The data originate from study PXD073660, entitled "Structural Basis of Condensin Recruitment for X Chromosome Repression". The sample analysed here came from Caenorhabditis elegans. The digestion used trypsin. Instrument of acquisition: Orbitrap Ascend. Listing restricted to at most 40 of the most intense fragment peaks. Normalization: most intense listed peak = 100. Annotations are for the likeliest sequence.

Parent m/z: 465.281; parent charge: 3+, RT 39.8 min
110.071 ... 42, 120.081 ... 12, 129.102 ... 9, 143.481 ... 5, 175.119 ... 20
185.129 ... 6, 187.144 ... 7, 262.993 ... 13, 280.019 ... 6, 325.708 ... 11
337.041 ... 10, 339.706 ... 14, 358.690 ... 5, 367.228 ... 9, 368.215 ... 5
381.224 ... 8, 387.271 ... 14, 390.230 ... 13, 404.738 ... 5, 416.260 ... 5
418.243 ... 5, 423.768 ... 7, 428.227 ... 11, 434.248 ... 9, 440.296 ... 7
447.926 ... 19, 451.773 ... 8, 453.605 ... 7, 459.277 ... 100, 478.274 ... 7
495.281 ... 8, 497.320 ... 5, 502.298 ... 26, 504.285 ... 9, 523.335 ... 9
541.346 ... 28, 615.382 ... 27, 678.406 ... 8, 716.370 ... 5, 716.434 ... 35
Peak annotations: 175.119 y_1 +R | 387.271 y_3 +VI | 502.298 y_4 +D | 615.382 y_5 +L | 716.434 y_6 +T | 440.296 b_3 +[+57.0215]-RLI | 541.346 b_4 +T | 678.406 b_5 +H | 339.706 b_5^2+ | 390.230 b_6^2+ +T | 504.285 b_8^2+ +LD | 418.243 y_7-H2O^2+ | 523.335 b_4-H2O | 381.224 b_6-H2O^2+ | 495.281 b_8-H2O^2+ | 459.277 prec-H2O^3+ | 110.071 immonium H
Top hit: [+57.0215]-RLITHTLDVIR - 0.65
Precursor neutral mass: 1392.821 Da